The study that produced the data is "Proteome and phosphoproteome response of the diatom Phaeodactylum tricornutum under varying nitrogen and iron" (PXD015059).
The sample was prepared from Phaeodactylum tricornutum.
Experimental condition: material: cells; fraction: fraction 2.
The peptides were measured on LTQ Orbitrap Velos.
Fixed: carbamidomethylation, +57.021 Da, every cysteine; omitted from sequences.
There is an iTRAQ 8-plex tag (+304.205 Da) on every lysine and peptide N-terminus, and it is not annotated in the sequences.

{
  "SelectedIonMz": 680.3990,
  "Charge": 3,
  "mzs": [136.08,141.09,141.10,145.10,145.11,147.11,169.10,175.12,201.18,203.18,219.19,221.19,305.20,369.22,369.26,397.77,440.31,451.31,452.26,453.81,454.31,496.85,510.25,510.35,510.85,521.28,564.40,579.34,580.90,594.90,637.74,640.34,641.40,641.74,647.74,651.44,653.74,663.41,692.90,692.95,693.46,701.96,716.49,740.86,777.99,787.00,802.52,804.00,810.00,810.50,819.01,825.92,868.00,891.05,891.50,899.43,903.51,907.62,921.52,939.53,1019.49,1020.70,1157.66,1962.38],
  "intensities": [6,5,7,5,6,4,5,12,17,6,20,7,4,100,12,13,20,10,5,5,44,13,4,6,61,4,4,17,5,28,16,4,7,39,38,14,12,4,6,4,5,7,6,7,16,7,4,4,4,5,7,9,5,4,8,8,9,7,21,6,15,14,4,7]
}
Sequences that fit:
- KGLLPALTST[Phospho]PPR, probable, 90%
Chemical formula: C75[13C]14H156N23[15N]2O26P | Precursor error: -2.4 ppm | Explained intensity: 54% | Residues the ladder does not order: P5-A6, S9-T10
Peak identities:
141.10	internal-PA-CO
169.10	internal-PA
175.12	y1
369.22	y3
369.26	b1++
397.77	b2++
452.26	y4-H3PO4
454.31	b3++
510.25	y9++
510.85	b4++
594.90	b6++
640.34	y6-H3PO4
647.74	precursor-H3PO4+++
651.44	b7++
692.95	b8-H2O++
693.46	b8-NH3++
701.96	b8++
787.00	b10-H3PO4++
907.62	b3
921.52	y9-H3PO4
1019.49	y9
1020.70	b4